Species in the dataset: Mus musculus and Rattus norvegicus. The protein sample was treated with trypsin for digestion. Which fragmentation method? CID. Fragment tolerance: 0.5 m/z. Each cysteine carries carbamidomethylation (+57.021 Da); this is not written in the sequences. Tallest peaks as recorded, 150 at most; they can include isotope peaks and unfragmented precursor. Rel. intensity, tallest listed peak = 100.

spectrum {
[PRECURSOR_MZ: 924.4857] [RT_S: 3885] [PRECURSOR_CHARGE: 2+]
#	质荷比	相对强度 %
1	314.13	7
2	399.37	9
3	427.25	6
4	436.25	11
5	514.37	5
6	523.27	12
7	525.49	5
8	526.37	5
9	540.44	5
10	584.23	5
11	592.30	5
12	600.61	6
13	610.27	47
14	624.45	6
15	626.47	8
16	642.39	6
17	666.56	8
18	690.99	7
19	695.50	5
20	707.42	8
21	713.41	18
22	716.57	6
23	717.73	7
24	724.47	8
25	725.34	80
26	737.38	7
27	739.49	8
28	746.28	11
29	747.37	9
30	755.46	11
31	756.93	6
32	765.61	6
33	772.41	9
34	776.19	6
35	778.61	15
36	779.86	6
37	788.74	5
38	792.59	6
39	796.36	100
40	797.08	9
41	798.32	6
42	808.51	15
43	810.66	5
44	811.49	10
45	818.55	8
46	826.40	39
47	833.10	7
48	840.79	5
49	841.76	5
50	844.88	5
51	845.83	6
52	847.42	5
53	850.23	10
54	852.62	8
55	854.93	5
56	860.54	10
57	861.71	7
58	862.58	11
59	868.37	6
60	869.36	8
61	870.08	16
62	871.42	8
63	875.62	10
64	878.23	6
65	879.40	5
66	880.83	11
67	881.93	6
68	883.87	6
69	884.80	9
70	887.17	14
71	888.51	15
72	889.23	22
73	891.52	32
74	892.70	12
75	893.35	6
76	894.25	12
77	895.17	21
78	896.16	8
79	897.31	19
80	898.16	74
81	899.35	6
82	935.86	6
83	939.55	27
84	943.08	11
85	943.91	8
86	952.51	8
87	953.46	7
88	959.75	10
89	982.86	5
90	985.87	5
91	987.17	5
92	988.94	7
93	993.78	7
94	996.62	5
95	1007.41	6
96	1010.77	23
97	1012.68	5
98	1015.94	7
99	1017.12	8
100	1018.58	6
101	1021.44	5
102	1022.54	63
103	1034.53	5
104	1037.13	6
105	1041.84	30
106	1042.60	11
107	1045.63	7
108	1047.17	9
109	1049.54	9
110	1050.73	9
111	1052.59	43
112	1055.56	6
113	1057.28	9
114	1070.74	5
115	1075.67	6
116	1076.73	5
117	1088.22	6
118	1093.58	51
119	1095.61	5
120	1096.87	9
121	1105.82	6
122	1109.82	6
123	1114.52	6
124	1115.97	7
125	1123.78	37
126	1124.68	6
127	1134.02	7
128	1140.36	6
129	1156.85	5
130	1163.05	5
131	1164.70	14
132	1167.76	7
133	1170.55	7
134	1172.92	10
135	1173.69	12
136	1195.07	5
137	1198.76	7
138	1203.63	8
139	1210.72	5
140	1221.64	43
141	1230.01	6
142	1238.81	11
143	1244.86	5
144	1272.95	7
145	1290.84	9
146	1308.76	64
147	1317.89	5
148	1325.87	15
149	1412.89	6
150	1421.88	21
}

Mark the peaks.
  314.13 b(3)
  399.37 a(4)
  427.25 b(4)
  436.25 y(3)
  523.27 y(4)
  540.44 b(5)
  592.30 y(5)-H2O
  610.27 y(5)
  725.34 y(6)
  737.38 b(8)-H2O
  755.46 b(8)
  796.36 y(7)
  808.51 b(9)-H2O
  826.40 b(9)
  939.55 b(10)
  1022.54 y(9)
  1052.59 b(11)
  1075.67 y(10)-H2O
  1076.73 y(10)-H2O M+1
  1093.58 y(10)
  1123.78 b(12)
  1124.68 b(12) M+1
  1164.70 y(11)
  1203.63 y(12)-H2O
  1221.64 y(12)
  1238.81 b(13)
  1308.76 y(13)
  1325.87 b(14)
  1412.89 b(15)
  1421.88 y(14)

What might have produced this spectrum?
LEAIISGAALLADSSCTR - 99%

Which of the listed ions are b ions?
b3, b4, b5, b8, b9, b10, b11, b12, b13, b14 and b15.

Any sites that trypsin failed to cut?
The peptide contains none.

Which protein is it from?
Catenin alpha-3 (Ctnna3, Q65CL1, Mus musculus), residues 304 to 321 (shared; other genes: 1).

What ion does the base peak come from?
The annotation at m/z 796.36 is y(7), which stands for the last 7 residues (ADSSCTR), charge 1+.